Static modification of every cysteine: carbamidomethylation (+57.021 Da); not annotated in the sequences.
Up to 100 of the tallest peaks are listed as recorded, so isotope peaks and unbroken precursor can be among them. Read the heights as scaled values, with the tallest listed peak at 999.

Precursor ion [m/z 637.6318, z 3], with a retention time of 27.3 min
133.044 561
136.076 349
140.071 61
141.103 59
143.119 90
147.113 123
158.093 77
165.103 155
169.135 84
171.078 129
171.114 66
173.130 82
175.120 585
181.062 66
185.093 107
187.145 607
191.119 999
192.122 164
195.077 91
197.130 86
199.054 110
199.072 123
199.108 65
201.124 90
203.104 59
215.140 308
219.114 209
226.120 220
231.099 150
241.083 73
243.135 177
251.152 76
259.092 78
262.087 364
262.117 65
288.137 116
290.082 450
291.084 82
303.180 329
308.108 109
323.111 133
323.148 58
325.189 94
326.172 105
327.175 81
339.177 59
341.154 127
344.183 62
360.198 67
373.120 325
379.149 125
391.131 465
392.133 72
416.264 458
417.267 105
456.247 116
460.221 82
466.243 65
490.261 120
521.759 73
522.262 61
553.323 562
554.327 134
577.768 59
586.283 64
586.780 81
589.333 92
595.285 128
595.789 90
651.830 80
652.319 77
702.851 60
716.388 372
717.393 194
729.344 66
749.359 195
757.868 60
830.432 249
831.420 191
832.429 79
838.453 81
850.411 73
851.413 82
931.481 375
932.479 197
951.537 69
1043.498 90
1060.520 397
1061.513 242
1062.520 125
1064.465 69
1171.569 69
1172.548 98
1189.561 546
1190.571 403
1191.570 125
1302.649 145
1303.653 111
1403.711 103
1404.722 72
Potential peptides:
1. AFCETLEETNYHLQR (99%)
Modifications: only the fixed ones; Molecular formula: C82H123N23O28S; Theoretical neutral mass: 1909.8629 Da; Mass error: +5.6 ppm; Source protein: Sorting nexin-16 (Snx16, Q8C080); Precursor neutral mass: 1909.874 Da; Stretches of unproven order: A1-F2
Peak identities: imm(C(cam)) 133.044 | imm(Y) 136.076 | y1-NH3+ 158.093 | y1+ 175.120 | internal TL-CO 187.145 | a2+ 191.119 | a2+ 13C 192.122 | internal TL-H2O 197.130 | internal ET-CO 203.104 | internal TL 215.140 | b2+ 219.114 | internal ET 231.099 | internal EE-H2O 241.083 | internal LE 243.135 | internal HL 251.152 | internal EE 259.092 | internal CE-CO 262.087 | internal CE 290.082 | internal CE 13C 291.084 | y2+ 303.180 | internal FC 308.108 | internal ETL-H2O 326.172 | internal ETL 344.183 | internal CET-H2O 373.120 | b3+ 379.149 | internal CET 391.131 | internal CET 13C 392.133 | y3+ 416.264 | y3+ 13C 417.267 | y7++ 466.243 | y8-H2O++ 521.759 | y8-H2O++ 13C 522.262 | y4+ 553.323 | y4+ 13C 554.327 | y9-H2O++ 586.283 | y9-NH3++ 586.780 | y9++ 595.285 | y9++ 13C 595.789 | y10++ 651.830 | y5+ 716.388 | y5+ 13C 717.393 | y12-H2O++ 757.868 | y6+ 830.432 | y7+ 931.481 | y7+ 13C 932.479 | y8-NH3+ 1043.498 | y8+ 1060.520 | y9-NH3+ 1172.548 | y9+ 1189.561 | y9+ 13C 1190.571 | y9+ 13C2 1191.570 | y10+ 1302.649 | y10+ 13C 1303.653 | y11+ 1403.711 | y11+ 13C 1404.722

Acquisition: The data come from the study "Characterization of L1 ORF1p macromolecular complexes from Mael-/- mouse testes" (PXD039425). Sample organism: Mus musculus. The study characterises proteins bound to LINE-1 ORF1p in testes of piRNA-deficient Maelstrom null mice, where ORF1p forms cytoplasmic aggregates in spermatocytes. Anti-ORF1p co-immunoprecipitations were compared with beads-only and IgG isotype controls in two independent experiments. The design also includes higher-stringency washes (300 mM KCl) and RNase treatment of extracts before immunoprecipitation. Recorded for this sample: strain: C57BL/6; material: testis extract; genotype: Mael knockout; time: 3 months of age; treatment: anti-ORF1p immunoprecipitation; rnase treatment: none. Cleavage enzyme: trypsin. Which instrument and fragmentation? Q Exactive and HCD.